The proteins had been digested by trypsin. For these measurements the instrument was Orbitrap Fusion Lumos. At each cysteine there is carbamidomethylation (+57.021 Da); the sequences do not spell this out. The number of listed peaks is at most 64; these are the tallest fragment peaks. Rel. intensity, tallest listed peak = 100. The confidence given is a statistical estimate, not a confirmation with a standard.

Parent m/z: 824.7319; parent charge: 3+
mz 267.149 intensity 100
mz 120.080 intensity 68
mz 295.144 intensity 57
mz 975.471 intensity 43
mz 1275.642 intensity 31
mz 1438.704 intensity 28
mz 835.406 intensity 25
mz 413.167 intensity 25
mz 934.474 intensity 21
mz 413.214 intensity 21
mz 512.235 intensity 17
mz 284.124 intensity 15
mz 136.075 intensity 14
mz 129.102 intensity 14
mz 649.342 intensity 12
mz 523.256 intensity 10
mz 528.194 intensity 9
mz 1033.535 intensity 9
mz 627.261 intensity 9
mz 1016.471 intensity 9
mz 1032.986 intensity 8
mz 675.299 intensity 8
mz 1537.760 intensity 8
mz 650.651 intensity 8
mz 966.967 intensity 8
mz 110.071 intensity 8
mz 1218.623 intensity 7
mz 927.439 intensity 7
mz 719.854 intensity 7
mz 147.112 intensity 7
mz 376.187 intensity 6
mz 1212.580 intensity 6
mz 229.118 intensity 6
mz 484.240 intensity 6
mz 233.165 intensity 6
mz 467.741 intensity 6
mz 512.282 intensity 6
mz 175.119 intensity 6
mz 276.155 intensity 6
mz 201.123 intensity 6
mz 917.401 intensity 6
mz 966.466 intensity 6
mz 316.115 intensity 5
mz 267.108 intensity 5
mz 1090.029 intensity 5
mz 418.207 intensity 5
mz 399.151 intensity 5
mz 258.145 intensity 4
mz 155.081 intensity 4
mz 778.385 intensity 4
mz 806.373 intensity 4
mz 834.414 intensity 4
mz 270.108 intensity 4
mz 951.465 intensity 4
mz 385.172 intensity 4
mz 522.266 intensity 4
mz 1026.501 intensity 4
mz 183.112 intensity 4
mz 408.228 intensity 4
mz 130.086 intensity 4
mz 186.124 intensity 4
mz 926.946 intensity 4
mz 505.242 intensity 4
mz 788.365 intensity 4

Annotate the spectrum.
- immonium H, 110.07
- immonium F, 120.08
- y1-H2O, 129.10
- y1-NH3, 130.09
- immonium Y, 136.08
- y1, 147.11
- internal PG, 155.08
- internal ID-CO, 201.12
- internal ID, 229.12
- y2-H2O, 258.15
- internal EH, 267.11
- a2, 267.15
- internal DPG, 270.11
- y2, 276.16
- internal PGE, 284.12
- b2, 295.14
- internal GEE, 316.12
- internal FID, 376.19
- internal DPGE, 399.15
- b3, 408.23
- internal PGEE, 413.17
- y3, 413.21
- y7++, 418.21
- y8++, 467.74
- b4-H2O, 505.24
- internal PGEEV, 512.24
- y4, 512.28
- b4, 523.26
- y5, 649.34
- internal PGEEVY, 675.30
- y13++, 719.85
- y6, 778.39
- b7-H2O, 788.37
- b7, 806.37
- y7, 835.41
- b8-H2O, 917.40
- y17++, 926.95
- y8, 934.47
- y18-H2O++, 966.47
- y18-NH3++, 966.97
- y18++, 975.47
- b9-H2O, 1016.47
- y19++, 1032.99
- y9, 1033.54
- y11, 1218.62
- y12, 1275.64
- y13, 1438.70

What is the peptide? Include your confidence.
FFIDPGEEVYGGQVVGEHVHEK
Confidence in the match: 0.99
Alternative assignments: none

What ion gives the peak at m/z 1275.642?
m/z 1275.642 represents y12, namely the last 12 residues (GGQVVGEHVHEK), charge 1+.

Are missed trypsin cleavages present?
No missed cleavages.